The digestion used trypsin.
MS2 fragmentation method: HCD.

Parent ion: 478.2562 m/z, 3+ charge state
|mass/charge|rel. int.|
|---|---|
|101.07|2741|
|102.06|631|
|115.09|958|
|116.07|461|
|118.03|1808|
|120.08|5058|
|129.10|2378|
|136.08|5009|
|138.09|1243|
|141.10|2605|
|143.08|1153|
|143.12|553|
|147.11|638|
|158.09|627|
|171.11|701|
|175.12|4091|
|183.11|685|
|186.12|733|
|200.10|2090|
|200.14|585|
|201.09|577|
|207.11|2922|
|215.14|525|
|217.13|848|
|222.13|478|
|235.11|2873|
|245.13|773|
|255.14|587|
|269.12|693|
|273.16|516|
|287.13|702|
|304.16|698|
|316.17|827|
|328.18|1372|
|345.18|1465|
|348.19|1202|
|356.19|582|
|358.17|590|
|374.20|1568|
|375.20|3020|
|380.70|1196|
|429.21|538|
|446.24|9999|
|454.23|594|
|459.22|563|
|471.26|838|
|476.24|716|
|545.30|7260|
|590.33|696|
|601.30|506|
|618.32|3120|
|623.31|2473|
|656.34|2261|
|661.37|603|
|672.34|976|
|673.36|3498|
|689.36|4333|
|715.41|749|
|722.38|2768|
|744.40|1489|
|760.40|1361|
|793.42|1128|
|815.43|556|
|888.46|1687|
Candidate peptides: {"[Carbamidomethyl]-KSTPFAAQVAAER": "likely, 80%", "K[Carbamidomethyl]STPFAAQVAAER": "long shot, 10%"}
Positional isomers that this scan does not fully resolve.
Neutral mass: 1431.747 Da
Ions assigned for the first candidate: 175.12 y1, 304.16 y2, 375.20 y3, 446.24 y4, 545.30 y5, 673.36 y6, 744.40 y7, 815.43 y8, 186.12 b1, 273.16 b2, 374.20 b3, 471.26 b4, 618.32 b5, 689.36 b6, 345.18 b6++, 760.40 b7, 380.70 b7++, 888.46 b8, 158.09 y1-NH3, 287.13 y2-NH3, 358.17 y3-NH3, 429.21 y4-NH3, 656.34 y6-NH3, 328.18 y6-H2O++, 255.14 b2-H2O, 356.19 b3-H2O, 454.23 b4-NH3, 601.30 b5-NH3, 672.34 b6-NH3, 590.33 a5, 661.37 a6, 115.09 internal-AA-CO, 143.08 internal-AA, 143.12 internal-VA-CO, 171.11 internal-VA, 200.10 internal-AQ, 201.09 internal-AE, 217.13 internal-PF-CO, 245.13 internal-PF, 316.17 internal-PFA, 101.07 imm(Q), 102.06 imm(E), 120.08 imm(F)